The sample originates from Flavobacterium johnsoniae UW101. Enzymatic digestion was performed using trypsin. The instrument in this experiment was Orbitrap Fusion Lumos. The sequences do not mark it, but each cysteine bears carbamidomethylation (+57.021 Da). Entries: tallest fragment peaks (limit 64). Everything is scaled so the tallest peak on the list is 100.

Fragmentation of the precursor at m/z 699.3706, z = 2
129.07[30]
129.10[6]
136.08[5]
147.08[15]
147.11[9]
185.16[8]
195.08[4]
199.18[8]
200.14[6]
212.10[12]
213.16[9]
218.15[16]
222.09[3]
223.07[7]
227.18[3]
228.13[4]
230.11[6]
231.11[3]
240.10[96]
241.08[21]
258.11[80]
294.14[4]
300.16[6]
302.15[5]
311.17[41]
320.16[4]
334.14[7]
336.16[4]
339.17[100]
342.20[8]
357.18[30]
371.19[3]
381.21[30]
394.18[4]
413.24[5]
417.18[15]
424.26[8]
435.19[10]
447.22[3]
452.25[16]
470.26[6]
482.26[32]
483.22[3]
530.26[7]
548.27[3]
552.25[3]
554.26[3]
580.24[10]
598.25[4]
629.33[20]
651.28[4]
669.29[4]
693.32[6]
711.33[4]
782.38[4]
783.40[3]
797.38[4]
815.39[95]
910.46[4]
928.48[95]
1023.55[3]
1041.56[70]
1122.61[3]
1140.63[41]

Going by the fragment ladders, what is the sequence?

A neutral mass of 1396.727 Da follows from the precursor at m/z 699.3706 with charge 2+.

y ladder as read from the C-terminus, with water plus a proton (19.018) as the base:
y1 147.11: +128.09 = K
y2 218.15: +71.04 = A
y3 381.21: +163.06 = Y
y4 482.26: +101.05 = T
y5 629.33: +147.07 = F
y? 815.39: +186.06 = a gap that may be W, or A + D, or E + G (this step gives no order)
y? 928.48: +113.09 = L/I
y? 1041.56: +113.08 = L/I
y? 1140.63: +99.07 = V
Last y -> MH+ (whole peptide): 257.10 = a gap that may be A + W, or E + Q (this step gives no order)

From a start of one proton (1.007), the b ions read from the N-terminal end:
b2 258.11: +257.10 = a gap that may be A + W, or C(+57.02) + P, or E + Q (this step gives no order)
b3 357.18: +99.07 = V
b4 470.26: +113.08 = L/I

Together the steps give [257.10]VLL[186.06]FTYAK, with each open stretch written as its mass. Any L could be I.

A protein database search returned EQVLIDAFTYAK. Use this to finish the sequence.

EQ accounts for the 257.10 gap (calc. 257.101).
DA accounts for the 186.06 gap (calc. 186.064).
The peptide's calculated mass is 1396.724 Da.

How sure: near certain, 99%
Ion assignments: [(129.10, "y1-H2O"), (136.08, "imm(Y)"), (147.11, "y1"), (185.16, "VL-CO internal"), (199.18, "LI-CO internal"), (200.14, "y2-H2O"), (213.16, "VL internal"), (218.15, "y2"), (227.18, "LI internal"), (228.13, "QV internal"), (230.11, "a2"), (240.10, "b2-H2O"), (241.08, "b2-NH3"), (258.11, "b2"), (300.16, "IDA internal"), (302.15, "AFT-H2O internal"), (320.16, "AFT internal"), (334.14, "DAF internal"), (336.16, "TYA internal"), (339.17, "b3-H2O"), (342.20, "LID internal"), (357.18, "b3"), (381.21, "y3"), (413.24, "LIDA internal"), (435.19, "DAFT internal"), (447.22, "IDAF internal"), (452.25, "b4-H2O"), (470.26, "b4"), (482.26, "y4"), (483.22, "AFTY internal"), (629.33, "y5"), (797.38, "y7-H2O"), (815.39, "y7"), (910.46, "y8-H2O"), (928.48, "y8"), (1023.55, "y9-H2O"), (1041.56, "y9"), (1122.61, "y10-H2O"), (1140.63, "y10")]